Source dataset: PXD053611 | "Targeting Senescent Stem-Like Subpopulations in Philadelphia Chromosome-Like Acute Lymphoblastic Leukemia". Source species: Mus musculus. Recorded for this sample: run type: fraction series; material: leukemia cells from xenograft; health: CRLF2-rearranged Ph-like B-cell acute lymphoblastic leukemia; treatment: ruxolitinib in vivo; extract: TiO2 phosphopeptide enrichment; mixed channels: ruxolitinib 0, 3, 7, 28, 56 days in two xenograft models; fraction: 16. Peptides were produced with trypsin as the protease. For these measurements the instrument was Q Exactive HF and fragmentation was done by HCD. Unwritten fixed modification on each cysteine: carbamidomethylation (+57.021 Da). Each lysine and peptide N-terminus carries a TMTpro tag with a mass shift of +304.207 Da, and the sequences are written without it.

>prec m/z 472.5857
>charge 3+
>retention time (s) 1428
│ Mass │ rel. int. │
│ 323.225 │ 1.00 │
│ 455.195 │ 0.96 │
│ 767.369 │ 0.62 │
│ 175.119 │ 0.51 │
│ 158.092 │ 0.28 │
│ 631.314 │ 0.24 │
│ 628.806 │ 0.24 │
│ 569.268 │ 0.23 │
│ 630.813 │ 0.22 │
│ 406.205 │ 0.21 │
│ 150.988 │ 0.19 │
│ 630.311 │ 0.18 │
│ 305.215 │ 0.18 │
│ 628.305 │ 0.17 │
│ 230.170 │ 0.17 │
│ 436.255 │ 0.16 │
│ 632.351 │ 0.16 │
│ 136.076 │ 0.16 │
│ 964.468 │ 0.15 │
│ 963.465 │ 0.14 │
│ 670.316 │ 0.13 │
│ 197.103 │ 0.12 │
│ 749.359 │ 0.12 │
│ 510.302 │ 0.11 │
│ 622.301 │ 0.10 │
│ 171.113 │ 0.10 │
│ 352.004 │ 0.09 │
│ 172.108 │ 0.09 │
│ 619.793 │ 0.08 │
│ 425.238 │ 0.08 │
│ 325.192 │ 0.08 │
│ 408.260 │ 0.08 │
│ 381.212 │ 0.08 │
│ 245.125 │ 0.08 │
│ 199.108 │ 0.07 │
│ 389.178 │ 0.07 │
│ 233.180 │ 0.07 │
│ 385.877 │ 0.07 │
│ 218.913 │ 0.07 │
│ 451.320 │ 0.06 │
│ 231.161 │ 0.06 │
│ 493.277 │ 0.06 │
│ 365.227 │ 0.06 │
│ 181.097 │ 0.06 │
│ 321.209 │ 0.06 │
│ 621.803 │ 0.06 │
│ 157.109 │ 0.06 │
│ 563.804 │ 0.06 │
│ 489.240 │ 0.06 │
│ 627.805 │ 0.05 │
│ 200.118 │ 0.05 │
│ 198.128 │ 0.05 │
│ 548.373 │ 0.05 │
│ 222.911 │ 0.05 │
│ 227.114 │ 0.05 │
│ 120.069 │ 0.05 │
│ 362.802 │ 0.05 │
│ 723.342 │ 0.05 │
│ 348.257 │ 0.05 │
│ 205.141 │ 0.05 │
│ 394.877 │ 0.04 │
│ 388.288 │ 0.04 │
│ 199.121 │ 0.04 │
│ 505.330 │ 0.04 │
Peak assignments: 175.119 is y1 +R, 406.205 is y4 +GSS, 569.268 is y5 +Y, 670.316 is y6 +T, 767.369 is y7 +P, 436.255 is b1 +M, 493.277 is b2 +G, 325.192 is b3++ +R, 157.109 is y1-H2O, 158.092 is y1-NH3, 245.125 is y2-NH3, 389.178 is y4-NH3, 749.359 is y7-H2O, 963.465 is y9-NH3, 632.351 is b3-NH3, 408.260 is a1, 136.076 is Imm-Y, 305.215 is intact tag, 964.468 is y9-NH3 M+1
Sequences that fit:
1. MGRPTYGSSR, probability 99%
Modifications: only the fixed ones
Molecular formula: C53[13C]7H99N17[15N]2O18S
Calculated monoisotopic mass: 1414.7312 Da
Mass error: +2.9 ppm
Cleavages seen: 7 of 9
Taxon: Mus musculus